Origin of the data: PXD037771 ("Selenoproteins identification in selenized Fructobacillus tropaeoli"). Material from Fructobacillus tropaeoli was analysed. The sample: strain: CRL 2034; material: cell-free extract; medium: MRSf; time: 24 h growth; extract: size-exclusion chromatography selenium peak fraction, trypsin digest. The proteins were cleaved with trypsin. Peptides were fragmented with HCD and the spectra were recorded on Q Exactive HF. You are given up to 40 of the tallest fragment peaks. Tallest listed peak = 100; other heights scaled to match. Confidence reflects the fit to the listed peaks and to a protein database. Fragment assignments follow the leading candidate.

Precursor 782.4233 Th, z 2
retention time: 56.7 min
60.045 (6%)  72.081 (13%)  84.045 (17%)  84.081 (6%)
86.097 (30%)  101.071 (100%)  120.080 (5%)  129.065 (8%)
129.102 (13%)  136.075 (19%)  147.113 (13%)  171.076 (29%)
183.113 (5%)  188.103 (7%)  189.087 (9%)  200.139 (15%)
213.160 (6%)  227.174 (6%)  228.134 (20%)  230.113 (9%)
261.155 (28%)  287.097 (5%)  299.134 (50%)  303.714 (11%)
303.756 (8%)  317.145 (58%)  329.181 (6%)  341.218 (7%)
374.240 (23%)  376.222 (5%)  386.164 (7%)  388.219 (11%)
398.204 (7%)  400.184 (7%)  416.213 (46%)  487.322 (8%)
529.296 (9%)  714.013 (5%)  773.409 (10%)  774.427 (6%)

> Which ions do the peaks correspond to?
* 147.11 = y1 +K
* 261.16 = y2 +N
* 374.24 = y3 +L
* 487.32 = y4 +I
* 773.41 = y7 +GND
* 189.09 = b2 +ST
* 317.15 = b3 +Q
* 416.21 = b4 +V
* 529.30 = b5 +L
* 129.10 = y1-H2O
* 171.08 = b2-H2O
* 299.13 = b3-H2O
* 398.20 = b4-H2O
* 60.05 = a1
* 388.22 = a4
* 200.14 = internal QV-CO
* 213.16 = internal VL
* 227.17 = internal IL
* 228.13 = internal QV
* 230.11 = internal TQ
* 287.10 = internal GND
* 329.18 = internal TQV
* 341.22 = internal QVL
* 376.22 = internal VLY
* 386.16 = internal VGND
* 400.18 = internal GNDI
* 72.08 = immonium V
* 84.05 = immonium Q-NH3
* 84.08 = immonium K-NH3
* 86.10 = immonium L/I
* 101.07 = immonium Q
* 136.08 = immonium Y

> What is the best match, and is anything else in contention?
1. STQVLYVGNDILNK, probability 99%

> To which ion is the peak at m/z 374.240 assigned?
Assignment for m/z 374.240: y3, i.e. the last 3 residues (LNK), charge 1+.

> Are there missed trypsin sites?
Count: 0.

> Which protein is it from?
ABC transporter substrate-binding protein (mtsA2, A0A3F3H2L0), residues 114 to 127.

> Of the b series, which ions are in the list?
b2, b3, b4 and b5.